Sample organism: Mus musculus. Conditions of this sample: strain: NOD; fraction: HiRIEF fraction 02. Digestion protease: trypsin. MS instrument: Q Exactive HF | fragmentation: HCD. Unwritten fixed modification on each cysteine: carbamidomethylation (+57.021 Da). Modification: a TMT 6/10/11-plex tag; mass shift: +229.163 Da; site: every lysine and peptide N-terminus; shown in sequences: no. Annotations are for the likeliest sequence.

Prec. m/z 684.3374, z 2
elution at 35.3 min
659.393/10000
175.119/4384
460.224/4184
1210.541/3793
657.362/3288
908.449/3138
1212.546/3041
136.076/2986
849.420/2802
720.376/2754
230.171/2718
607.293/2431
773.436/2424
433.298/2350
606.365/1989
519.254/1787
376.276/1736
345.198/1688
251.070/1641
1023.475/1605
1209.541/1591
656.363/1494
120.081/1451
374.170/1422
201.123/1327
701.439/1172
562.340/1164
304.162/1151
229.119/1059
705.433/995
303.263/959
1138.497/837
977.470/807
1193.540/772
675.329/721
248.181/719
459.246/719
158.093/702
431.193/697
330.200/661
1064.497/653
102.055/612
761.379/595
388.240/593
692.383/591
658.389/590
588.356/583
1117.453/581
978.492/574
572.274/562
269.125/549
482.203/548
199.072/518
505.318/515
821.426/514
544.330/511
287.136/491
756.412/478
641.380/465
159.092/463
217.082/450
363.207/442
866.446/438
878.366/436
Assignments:
y1: 175.12
y2: 304.16
y4: 519.25
y6: 761.38
y7: 908.45
y8: 1023.48
b1: 345.20
b2: 460.22
b3: 607.29
b4: 720.38
b5: 849.42
b6: 977.47
y1-NH3: 158.09
y2-NH3: 287.14
y3-NH3: 374.17
a4: 692.38
a5: 821.43
precursor-H2O++: 675.33
imm(E): 102.06
imm(F): 120.08
cleaved tag: 230.17
Putative peptide: DDFLEQSER
Estimated confidence: 99%
Molecular formula: C55[13C]4H91N14[15N]O22; Monoisotopic mass: 1366.6568 Da; Error: +2.5 ppm; From protein: Alpha-2-antiplasmin (Serpinf2, Q61247); Precursor neutral mass: 1366.660 Da